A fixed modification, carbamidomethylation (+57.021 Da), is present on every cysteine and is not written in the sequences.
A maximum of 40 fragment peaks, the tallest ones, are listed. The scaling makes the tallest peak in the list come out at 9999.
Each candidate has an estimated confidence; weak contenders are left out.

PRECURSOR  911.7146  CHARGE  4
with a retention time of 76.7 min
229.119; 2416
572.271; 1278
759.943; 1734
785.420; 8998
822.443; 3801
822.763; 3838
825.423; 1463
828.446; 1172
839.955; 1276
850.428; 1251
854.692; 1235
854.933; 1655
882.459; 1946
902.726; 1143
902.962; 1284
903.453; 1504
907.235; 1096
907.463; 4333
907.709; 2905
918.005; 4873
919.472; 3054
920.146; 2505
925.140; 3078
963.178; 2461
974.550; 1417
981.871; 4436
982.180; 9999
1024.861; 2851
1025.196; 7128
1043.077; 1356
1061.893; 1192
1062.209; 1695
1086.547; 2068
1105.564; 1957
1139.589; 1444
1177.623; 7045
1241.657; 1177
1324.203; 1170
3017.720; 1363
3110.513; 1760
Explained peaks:
m/z 229.12: b_2
m/z 572.27: b_6
m/z 759.94: y_14++
m/z 785.42: y_22+++
m/z 839.96: y_15++
m/z 854.69: y_32++++
m/z 882.46: y_24+++
m/z 907.46: precursor-NH3++++
m/z 907.71: precursor-NH3++++ isotope
m/z 918.01: y_17++
m/z 925.14: y_25+++
m/z 974.55: y_18++
m/z 1024.86: y_28+++
m/z 1025.20: y_28+++ isotope
m/z 1043.08: y_19++
m/z 1086.55: y_30+++
m/z 1105.56: y_31+++
m/z 1177.62: y_22++
m/z 1241.66: y_23++
Putative IDs:
1. LDTGGQEGLQYQPGDHIGVCPPNRPGLVEALLSR (0.90)
Modified residues: only the fixed ones; Formula: C157H251N47O51S; Calculated mass: 3642.8213 Da; Matched intensity: 55%; Bonds covered: 13 of 33; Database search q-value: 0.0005; Source protein: Nitric oxide synthase 3 (Nos3, P70313); Species: Mus musculus; Residues the ladder does not order: L1-D2, G5-Q6, E7-L9, P13-D15, G18-V19, P21-R34

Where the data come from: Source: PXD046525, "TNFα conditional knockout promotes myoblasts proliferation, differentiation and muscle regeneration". Sample organism: Mus musculus. Experimental condition: material: primary myoblasts; genotype: floxed control (Tnf flox); time: 2 days differentiation; extract: cytoplasmic protein fraction. Protease: trypsin. How were the spectra acquired? On Orbitrap Exploris 480, using HCD.